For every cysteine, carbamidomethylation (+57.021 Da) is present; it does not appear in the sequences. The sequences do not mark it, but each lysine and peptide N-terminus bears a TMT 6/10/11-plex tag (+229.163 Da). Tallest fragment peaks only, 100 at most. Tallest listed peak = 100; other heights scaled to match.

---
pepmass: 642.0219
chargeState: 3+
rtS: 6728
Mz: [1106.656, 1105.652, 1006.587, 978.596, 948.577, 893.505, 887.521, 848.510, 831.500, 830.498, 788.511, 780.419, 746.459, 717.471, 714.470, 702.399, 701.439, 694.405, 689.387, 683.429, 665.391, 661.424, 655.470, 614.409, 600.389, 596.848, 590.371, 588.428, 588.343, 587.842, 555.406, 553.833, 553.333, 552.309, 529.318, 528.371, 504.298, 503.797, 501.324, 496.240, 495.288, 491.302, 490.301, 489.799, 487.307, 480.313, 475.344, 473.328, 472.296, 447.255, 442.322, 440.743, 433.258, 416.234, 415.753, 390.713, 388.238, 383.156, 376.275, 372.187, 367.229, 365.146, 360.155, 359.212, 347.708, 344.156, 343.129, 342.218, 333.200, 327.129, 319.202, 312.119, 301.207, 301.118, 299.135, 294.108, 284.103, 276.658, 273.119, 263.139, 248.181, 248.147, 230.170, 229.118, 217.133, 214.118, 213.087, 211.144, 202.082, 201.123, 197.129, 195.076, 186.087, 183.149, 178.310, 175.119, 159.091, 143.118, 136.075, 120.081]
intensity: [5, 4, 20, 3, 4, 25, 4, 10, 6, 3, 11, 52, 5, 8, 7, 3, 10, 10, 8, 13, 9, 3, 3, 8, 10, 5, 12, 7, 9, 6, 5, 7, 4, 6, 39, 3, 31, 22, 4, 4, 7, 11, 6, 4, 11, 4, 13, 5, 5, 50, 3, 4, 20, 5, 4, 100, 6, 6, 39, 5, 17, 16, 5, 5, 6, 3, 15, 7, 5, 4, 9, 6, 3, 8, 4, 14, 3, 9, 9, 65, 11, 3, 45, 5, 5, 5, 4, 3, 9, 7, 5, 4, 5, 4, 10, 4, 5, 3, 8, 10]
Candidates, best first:
1. HQGIDILVSNAAVNPF (high, 99%)
Modifications: only the fixed ones | Monoisotopic mass: 1923.0417 Da | Precursor error: +1.1 ppm | Intensity explained: 49% | Backbone bonds with an ion: 11 of 15 | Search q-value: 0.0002 | Source protein: Dehydrogenase/reductase SDR family member 4 (Dhrs4, Q99LB2) | Protein positions: 108-123 | Taxon: Mus musculus | Order not shown by the fragments: N10-A11, A12-N14, P15-F16
Peaks accounted for:
120.08: imm(F)
186.09: QG internal
201.12: ID-CO internal
202.08: SN internal
214.12: VN internal
229.12: ID internal
230.17: intact tag
248.15: b2²⁺
263.14: y2
273.12: SNA internal
276.66: b3²⁺
333.20: b4²⁺
344.16: SNAA internal
360.16: y3-NH3
367.23: b1
372.19: VSNA internal
390.71: b5²⁺
447.26: b6²⁺
495.29: b2
503.80: b7²⁺
552.31: b3
553.33: b8²⁺
587.84: b9-H2O²⁺
596.85: b9²⁺
665.39: b4
689.39: b11²⁺
780.42: b5
893.51: b6
978.60: a7
1006.59: b7
1105.65: b8
1106.66: b8+i

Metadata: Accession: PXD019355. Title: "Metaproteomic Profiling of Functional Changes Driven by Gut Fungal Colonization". The sample analysed here came from Mus musculus. Gnotobiotic mice were colonized with a bacterial consortium, a fungal consortium, both, or kept germ-free to study how gut fungi change the host proteome. Jejunal tissue was analysed with TMT 6-plex labelling, with several samples mixed in each run. Sample details: material: jejunal tissue. Enzymatic digestion was performed using trypsin. These are HCD spectra acquired on Orbitrap Fusion Lumos.